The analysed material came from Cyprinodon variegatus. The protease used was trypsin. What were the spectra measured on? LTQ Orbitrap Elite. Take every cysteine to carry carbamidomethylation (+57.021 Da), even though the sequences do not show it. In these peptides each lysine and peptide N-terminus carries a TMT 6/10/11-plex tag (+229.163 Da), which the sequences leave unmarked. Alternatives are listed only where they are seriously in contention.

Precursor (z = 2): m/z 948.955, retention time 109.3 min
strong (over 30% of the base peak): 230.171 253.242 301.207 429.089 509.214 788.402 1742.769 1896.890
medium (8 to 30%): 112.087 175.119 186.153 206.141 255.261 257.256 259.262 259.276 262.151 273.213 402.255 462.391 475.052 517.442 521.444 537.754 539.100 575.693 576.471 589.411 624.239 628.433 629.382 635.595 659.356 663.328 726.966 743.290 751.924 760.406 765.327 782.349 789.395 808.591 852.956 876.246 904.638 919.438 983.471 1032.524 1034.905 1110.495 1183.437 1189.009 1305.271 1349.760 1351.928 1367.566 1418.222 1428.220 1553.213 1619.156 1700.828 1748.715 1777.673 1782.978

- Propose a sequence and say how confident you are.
  ATQEEMLAAVDSCSR
Probability correct: 0.99

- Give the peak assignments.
  112.087 -> imm(R-NH3); 175.119 -> y1; 230.171 -> intact tag; 262.151 -> y2; 273.213 -> a1; 301.207 -> b1; 402.255 -> b2; 509.214 -> y4; 624.239 -> y5; 659.356 -> b4; 760.406 -> a5; 788.402 -> b5; 919.438 -> b6; 1032.524 -> b7; 1896.890 -> precursor

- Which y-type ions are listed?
  y1, y2, y4 and y5.